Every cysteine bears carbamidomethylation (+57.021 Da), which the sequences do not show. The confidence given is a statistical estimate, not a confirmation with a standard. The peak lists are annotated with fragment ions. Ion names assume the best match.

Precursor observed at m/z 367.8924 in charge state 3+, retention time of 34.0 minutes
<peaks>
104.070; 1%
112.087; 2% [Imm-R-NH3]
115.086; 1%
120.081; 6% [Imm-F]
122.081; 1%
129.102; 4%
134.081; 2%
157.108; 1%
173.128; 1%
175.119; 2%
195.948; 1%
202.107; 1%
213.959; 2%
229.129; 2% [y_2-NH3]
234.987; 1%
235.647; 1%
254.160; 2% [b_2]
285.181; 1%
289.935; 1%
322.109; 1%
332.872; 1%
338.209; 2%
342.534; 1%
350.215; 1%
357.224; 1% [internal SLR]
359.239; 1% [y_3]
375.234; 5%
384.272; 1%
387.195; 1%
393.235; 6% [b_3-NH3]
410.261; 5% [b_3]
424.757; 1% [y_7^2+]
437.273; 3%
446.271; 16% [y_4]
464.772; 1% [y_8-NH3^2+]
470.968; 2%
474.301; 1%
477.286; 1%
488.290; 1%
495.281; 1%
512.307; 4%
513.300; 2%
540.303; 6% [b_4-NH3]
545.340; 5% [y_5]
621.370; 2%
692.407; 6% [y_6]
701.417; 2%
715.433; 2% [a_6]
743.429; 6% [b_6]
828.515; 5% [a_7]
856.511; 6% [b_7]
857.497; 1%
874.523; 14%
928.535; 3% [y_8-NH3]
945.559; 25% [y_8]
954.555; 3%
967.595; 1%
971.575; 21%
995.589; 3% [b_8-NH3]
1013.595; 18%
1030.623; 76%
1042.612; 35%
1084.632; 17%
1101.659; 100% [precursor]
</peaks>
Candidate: RPRFVSLRA 99%
PTMs: none | Molecular formula: C49H84N18O11 | Monoisotopic mass: 1100.6567 Da | Mass error: -1.2 ppm | Bond coverage: 7 of 8 | From protein: Large ribosomal subunit protein mL63 (MRPL57, Q9BQC6) | Species: Homo sapiens | Neutral mass: 1100.655 Da | Order not fixed by the main ion series: R8-A9

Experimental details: Species: Homo sapiens. Recorded for this sample: strain: Jurkat; material: cells; health: T-cell acute lymphoblastic leukemia; treatment: lysis with sodium deoxycholate; dose: 0.25% (w/v); extract: HLA class I immunoprecipitation (W6/32); fraction: pooled odd fractions. The peptides went into the measurement without being digested by a protease. The mass spectrometer used for acquisition was Orbitrap Fusion Lumos.